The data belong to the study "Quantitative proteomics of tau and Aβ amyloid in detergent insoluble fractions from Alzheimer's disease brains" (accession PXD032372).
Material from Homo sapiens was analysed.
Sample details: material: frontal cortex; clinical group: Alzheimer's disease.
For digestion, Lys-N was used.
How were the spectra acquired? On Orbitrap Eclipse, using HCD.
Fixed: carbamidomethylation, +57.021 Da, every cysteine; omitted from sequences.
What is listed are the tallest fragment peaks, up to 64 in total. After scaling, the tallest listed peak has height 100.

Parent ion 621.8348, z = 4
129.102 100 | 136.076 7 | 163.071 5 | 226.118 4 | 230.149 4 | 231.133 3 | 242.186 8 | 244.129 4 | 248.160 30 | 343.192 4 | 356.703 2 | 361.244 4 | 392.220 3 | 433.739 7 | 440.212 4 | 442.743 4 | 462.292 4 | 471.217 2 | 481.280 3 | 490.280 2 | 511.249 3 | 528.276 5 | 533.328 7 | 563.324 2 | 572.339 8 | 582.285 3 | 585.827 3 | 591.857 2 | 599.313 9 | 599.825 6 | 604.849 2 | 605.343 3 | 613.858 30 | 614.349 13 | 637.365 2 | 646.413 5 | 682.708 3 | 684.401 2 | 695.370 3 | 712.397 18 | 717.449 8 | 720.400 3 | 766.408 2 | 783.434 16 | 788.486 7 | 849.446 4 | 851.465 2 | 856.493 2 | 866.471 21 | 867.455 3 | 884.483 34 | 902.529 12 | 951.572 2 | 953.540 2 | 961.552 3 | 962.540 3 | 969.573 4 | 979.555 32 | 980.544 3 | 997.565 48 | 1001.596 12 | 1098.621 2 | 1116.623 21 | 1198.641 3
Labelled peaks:
mz,ion
163.071,y2 +SG
1198.641,b10
599.825,b10^2
682.708,b17^3
720.400,b18^3 +I
230.149,a2
136.076,imm. Y
Matches: {"KERVEEKEGIPPQQQRLIYSG": "60%", "another sequence or form": "40%"}